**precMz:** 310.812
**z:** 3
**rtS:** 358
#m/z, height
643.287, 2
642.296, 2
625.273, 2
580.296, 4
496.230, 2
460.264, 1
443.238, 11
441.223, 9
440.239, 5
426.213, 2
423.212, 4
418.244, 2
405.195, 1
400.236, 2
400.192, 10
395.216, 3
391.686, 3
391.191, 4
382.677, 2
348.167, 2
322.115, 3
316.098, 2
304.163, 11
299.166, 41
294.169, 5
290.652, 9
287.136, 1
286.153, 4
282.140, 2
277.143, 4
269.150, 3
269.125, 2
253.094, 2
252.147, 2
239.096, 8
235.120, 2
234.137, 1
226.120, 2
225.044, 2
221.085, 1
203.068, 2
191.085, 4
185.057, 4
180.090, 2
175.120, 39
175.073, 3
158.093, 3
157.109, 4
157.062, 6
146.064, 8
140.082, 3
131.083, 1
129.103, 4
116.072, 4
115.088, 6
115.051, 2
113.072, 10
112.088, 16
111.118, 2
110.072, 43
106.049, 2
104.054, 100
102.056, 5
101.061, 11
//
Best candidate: MSDHRER, probability 99%
Modified residues: none | Molecular formula: C35H59N15O13S | Monoisotopic mass: 929.4137 Da | Explained intensity: 73% | Cleavages seen: 5 of 6 | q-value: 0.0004 | Taxon: Homo sapiens | Measured neutral mass: 929.414 Da | Stretches of unproven order: S2-D3
What each peak is: imm. E 102.056 | imm. M 104.054 | imm. H 110.072 | imm. R-NH3 112.088 | y1-H2O 157.109 | y1-NH3 158.093 | internal SD-CO 175.073 | y1 175.120 | internal SD-H2O 185.057 | a2 191.085 | internal SD 203.068 | internal DH 253.094 | y2-H2O 286.153 | y2-NH3 287.136 | y4-NH3^2 290.652 | internal HR 294.169 | y4^2 299.166 | y2 304.163 | b3-H2O 316.098 | y5-NH3^2 348.167 | y6-H2O^2 391.191 | y6-NH3^2 391.686 | y6^2 400.192 | internal HRE 423.212 | y3-NH3 443.238 | y3 460.264 | internal SDHR 496.230 | y4-NH3 580.296

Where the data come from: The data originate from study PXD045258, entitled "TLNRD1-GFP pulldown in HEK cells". organism=Homo sapiens. Recorded for this sample: strain: HEK293T; material: cell lysate; genotype: transient expression of GFP-TLNRD1; treatment: GFP-TLNRD1 bait; medium: DMEM with 10% fetal bovine serum; extract: GFP-Trap pulldown. Protease used: trypsin. Spectra were acquired by HCD fragmentation; the instrument was Orbitrap Fusion Lumos.